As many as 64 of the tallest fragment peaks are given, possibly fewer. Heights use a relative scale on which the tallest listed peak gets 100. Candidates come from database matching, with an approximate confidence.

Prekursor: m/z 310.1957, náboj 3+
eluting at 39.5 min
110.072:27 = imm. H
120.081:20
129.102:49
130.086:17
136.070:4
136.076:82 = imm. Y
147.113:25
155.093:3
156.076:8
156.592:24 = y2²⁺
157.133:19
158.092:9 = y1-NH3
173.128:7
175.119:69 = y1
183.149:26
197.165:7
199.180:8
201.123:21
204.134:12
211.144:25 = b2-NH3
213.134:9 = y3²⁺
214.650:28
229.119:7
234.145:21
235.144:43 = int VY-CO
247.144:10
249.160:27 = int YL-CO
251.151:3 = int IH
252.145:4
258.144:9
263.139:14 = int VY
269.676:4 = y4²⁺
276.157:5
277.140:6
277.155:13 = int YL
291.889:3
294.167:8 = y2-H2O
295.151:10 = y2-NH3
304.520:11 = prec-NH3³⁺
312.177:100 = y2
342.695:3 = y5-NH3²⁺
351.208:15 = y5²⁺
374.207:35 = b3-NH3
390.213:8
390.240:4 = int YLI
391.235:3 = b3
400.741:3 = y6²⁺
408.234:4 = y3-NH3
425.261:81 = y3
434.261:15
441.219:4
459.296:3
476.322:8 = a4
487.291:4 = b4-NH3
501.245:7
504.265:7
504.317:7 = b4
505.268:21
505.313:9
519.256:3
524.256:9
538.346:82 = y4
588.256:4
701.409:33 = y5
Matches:
#1 KVYLIHR 99%
Calculated monoisotopic mass: 927.5654 Da; Precursor error: -0.2 ppm; Matched intensity: 65%; Backbone bonds with an ion: 6 of 6; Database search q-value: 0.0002; Observed mass: 927.565 Da; Stretches of unproven order: none

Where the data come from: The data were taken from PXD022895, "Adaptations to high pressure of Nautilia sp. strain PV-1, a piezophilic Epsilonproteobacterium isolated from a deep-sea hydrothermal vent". Sample: Nautilia sp. PV-1. Conditions of this sample: strain: PV-1; material: cells; genome: NZ_CP026530. enzyme=trypsin. The spectra were recorded on Q Exactive HF.